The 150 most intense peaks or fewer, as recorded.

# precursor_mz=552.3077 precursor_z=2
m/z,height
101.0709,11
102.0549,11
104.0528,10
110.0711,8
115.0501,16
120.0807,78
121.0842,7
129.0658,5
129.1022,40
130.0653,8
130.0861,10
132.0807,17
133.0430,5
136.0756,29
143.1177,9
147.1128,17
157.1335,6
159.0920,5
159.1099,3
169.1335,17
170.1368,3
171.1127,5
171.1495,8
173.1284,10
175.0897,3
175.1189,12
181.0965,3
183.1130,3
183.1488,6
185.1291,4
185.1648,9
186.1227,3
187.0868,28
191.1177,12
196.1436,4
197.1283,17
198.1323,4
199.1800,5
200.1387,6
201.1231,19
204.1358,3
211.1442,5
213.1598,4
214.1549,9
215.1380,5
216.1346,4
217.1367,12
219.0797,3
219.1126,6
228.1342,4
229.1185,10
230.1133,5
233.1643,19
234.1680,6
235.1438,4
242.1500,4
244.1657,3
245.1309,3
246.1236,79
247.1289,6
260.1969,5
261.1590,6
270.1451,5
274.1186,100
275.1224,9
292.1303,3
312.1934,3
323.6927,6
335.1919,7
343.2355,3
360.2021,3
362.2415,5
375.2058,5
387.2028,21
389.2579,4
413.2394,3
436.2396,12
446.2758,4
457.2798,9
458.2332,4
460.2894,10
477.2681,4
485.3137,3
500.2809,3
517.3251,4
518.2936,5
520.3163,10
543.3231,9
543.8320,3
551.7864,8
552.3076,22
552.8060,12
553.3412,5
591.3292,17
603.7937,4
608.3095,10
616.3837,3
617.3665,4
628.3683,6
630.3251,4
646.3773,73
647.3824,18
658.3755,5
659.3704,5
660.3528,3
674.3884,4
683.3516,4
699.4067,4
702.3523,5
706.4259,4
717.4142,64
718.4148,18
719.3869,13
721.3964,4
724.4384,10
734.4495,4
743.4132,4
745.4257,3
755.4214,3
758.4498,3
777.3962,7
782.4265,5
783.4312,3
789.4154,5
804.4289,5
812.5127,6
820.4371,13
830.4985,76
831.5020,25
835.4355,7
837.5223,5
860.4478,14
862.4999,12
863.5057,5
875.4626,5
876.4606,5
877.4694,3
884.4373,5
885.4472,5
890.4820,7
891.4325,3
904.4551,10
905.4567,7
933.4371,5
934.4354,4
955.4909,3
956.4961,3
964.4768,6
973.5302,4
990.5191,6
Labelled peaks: y1-H2O = 129.1022; y1-NH3 = 130.0861; y1 = 147.1128; imm(W) = 159.0920; y2-H2O = 216.1346; a2 = 246.1236; a2 isotope = 247.1289; b2 = 274.1186; b2 isotope = 275.1224; internal PLT = 312.1934; y6^2 = 323.6927; y3 = 335.1919; b3 = 387.2028; internal PLTT = 413.2394; y4 = 436.2396; y9-NH3^2 = 500.2809; p^2 = 552.3076; p^2 isotope = 552.8060; y6-H2O = 628.3683; y6 = 646.3773; y6 isotope = 647.3824; y7-H2O = 699.4067; y7 = 717.4142; y7 isotope = 718.4148; y8 = 830.4985; y8 isotope = 831.5020
Peptide matches:
1. SWLAPLTTSK - very strong, 99%
Formula: C51H82N12O15; Theoretical neutral mass: 1102.6023 Da; Precursor error: -1.3 ppm; Bonds covered: 6 of 9; Observed mass: 1102.601 Da; Stretches of unproven order: S1-W2, P5-L6, T8-S9
Probable second peptide in the scan: FLKEVC(+57.02)LLNQENIMDSKK/4 at m/z 553.04, with b2 = 261.1590; y3 = 362.2415; b3 = 389.2579; y4 = 477.2681; b4 = 518.2936; y5 = 608.3095; b5 = 617.3665; y6 = 721.3964; b6 = 777.3962; y7 = 835.4355; b7 = 890.4820; y8 = 964.4768

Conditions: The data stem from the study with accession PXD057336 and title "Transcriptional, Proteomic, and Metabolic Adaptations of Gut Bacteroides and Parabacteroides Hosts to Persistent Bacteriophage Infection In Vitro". The digestion used trypsin. Acquisition: HCD on Orbitrap Exploris 480.